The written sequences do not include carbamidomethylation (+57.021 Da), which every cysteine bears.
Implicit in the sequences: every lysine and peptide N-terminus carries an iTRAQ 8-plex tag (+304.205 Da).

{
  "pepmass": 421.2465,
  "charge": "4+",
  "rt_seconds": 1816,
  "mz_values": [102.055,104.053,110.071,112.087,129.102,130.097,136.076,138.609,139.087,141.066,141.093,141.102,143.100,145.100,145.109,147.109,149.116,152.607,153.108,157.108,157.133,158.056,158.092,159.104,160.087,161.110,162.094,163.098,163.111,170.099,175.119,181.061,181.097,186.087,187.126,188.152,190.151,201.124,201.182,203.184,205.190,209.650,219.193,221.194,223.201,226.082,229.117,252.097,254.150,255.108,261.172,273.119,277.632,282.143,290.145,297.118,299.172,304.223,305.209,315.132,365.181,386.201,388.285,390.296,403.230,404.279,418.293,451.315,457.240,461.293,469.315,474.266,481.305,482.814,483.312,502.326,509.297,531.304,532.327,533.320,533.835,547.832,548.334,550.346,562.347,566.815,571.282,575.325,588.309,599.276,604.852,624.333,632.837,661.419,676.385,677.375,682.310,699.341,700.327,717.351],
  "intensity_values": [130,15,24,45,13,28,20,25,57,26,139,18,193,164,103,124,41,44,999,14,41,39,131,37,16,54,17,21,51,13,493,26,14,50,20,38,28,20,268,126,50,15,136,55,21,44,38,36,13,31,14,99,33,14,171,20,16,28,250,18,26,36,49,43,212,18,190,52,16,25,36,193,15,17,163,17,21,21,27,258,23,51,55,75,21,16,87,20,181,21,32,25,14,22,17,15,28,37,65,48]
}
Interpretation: LDKENAIDR 50%; LDKENALDR 50%
Precursor neutral mass: 1680.957 Da
Peak assignments for the first candidate:
mz,ion
102.055,Imm-E
112.087,Imm-R-NH3
157.108,y_1-H2O+
158.092,y_1-NH3+
175.119,y_1+
273.119,y_2-NH3+
290.145,y_2+
299.172,int NAI
305.209,cleaved tag
386.201,y_3-NH3+
390.296,a_1+
403.230,y_3+
418.293,b_1+
457.240,y_4-NH3+
474.266,y_4+
483.312,b_3++
533.320,b_2+
547.832,b_4++
548.334,b_4++ M+1
566.815,y_7-NH3++
571.282,y_5-NH3+
575.325,y_7++
588.309,y_5+
604.852,b_5++
624.333,y_8-NH3++
632.837,y_8++
676.385,int KEN
677.375,int DKE
699.341,y_6-H2O+
700.327,y_6-NH3+
717.351,y_6+

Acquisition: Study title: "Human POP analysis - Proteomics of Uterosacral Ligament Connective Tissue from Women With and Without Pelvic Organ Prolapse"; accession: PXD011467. Source species: Homo sapiens. Sample details: material: uterosacral ligament connective tissue. The protein sample was treated with trypsin for digestion. Spectra were acquired on Q Exactive.